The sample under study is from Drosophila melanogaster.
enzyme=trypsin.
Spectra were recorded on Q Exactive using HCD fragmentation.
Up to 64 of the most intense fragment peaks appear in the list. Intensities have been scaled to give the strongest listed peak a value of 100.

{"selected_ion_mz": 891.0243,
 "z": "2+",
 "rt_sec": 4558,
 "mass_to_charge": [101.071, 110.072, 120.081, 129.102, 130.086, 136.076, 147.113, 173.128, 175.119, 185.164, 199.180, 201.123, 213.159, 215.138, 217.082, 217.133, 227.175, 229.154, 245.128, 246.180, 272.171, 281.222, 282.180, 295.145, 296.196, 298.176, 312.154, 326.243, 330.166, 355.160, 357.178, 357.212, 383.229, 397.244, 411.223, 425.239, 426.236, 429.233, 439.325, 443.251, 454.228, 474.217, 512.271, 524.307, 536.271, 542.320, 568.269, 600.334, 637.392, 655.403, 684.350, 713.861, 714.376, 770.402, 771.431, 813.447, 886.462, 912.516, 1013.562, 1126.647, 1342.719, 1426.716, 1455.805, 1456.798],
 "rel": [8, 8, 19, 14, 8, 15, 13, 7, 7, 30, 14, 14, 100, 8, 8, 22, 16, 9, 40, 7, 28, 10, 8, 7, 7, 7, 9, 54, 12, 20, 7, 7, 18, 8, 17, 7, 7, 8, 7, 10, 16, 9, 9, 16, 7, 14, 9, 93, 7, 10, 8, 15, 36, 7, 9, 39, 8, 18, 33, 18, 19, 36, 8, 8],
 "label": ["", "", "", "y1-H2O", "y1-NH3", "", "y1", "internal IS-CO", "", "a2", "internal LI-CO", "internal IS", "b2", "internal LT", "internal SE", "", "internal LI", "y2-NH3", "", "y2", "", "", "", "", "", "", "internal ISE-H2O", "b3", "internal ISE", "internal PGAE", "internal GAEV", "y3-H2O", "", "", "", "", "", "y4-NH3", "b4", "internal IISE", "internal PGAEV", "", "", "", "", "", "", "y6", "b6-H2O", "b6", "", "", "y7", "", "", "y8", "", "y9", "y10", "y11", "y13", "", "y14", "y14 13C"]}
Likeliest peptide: VLIISELTVVNPGAEVK, 0.99
Chemical formula: C81H141N19O25; Calculated mass: 1780.0346 Da; Precursor mass error: -0.3 ppm; Intensity explained: 64%; Backbone bonds with an ion: 11 of 16; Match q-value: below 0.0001; From protein: Replication protein A 70 kDa DNA-binding subunit (RPA1, Q24492); Taxon: Drosophila melanogaster